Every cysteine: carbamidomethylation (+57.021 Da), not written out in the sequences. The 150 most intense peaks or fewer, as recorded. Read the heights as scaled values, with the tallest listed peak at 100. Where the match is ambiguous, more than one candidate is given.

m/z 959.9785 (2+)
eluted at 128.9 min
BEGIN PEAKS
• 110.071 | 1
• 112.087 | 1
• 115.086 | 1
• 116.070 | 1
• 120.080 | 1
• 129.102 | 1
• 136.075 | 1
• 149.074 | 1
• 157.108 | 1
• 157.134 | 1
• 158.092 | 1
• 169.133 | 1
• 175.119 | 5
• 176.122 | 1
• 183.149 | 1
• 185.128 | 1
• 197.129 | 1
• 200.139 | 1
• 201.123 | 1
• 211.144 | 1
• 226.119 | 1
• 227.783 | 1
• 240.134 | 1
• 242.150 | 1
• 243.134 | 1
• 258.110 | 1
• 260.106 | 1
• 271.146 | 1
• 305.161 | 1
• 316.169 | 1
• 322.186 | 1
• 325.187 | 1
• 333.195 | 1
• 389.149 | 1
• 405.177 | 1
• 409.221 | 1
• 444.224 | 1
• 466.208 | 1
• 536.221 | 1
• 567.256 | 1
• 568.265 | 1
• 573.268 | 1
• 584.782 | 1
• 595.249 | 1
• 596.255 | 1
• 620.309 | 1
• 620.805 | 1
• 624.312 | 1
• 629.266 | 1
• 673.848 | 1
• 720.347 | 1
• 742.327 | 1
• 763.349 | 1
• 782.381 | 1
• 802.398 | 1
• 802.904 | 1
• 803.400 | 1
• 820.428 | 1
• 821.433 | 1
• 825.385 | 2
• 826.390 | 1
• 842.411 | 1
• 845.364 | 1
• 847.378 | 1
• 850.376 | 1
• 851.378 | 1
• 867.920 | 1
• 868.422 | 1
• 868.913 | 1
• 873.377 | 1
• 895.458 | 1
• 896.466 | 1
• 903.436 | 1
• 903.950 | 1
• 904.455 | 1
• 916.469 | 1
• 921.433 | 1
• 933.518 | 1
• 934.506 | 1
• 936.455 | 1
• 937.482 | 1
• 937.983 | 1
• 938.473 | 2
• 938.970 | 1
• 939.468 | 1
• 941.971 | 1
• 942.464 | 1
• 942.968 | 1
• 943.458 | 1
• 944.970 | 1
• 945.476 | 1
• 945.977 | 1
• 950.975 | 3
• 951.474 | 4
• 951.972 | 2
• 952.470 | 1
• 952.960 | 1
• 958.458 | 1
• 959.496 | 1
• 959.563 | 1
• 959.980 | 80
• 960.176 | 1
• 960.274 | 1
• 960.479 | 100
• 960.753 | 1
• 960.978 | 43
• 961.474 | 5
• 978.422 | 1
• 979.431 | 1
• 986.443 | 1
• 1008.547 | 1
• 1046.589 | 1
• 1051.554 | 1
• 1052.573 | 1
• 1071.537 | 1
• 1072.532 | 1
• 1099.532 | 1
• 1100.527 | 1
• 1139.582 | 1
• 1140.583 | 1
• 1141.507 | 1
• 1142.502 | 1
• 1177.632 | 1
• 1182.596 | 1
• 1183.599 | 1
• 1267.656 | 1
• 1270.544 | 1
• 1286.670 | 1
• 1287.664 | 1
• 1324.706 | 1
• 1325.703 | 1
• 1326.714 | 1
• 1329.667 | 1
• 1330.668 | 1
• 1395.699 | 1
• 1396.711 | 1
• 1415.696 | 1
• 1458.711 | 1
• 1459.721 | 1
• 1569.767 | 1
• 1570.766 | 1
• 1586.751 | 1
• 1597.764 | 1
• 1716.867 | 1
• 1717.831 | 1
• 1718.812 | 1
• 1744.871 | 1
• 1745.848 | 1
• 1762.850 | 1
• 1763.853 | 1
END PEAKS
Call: LAMQEFMILPVGASSFR with a sodium ion in place of a proton (+21.982 Da) (unlocalised)
ID confidence: probable, 90%
Annotation: 112.087 (immonium R-NH3) | 120.080 (immonium F) | 157.108 (y1-H2O) | 157.134 (a2) | 158.092 (y1-NH3) | 169.133 (PV-CO internal) | 175.119 (y1) | 176.122 (y1 M+1) | 183.149 (LP-CO internal) | 185.128 (b2) | 197.129 (PV internal) | 211.144 (LP internal) | 260.106 (MQ internal) | 305.161 (y2-NH3) | 316.169 (b3) | 322.186 (y2) | 325.187 (PVGA internal) | 409.221 (y3) | 444.224 (b4) | 567.256 (a5) | 595.249 (b5) | 596.255 (b5 M+1) | 624.312 (y6) | 742.327 (b6) | 802.398 (y14++) | 802.904 (y14++ M+1) | 803.400 (y14++ M+2) | 820.428 (y8) | 821.433 (y8 M+1) | 845.364 (a7) | 867.920 (y15++) | 868.422 (y15++ M+1) | 873.377 (b7) | 903.436 (y16++) | 916.469 (y9-NH3) | 933.518 (y9) | 950.975 (precursor-H2O++) | 951.474 (precursor-NH3++) | 951.972 (precursor-NH3++ M+1) | 952.470 (precursor-NH3++ M+2) | 959.980 (precursor++) | 960.479 (precursor++ M+1) | 960.978 (precursor++ M+2) | 961.474 (precursor++ M+3) | 986.443 (b8) | 1046.589 (y10) | 1071.537 (a9) | 1072.532 (a9 M+1) | 1099.532 (b9) | 1100.527 (b9 M+1) | 1177.632 (y11) | 1324.706 (y12) | 1325.703 (y12 M+1) | 1326.714 (y12 M+2) | 1458.711 (y13-NH3) | 1459.721 (y13-NH3 M+1) | 1569.767 (a15) | 1570.766 (a15 M+1) | 1586.751 (y14-NH3) | 1597.764 (b15) | 1717.831 (y15-NH3) | 1744.871 (b16)

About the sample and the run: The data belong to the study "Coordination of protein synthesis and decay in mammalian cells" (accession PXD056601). The sample was prepared from Mus musculus. Protein cleavage by trypsin. Instrument and fragmentation method: Orbitrap Exploris 480, HCD.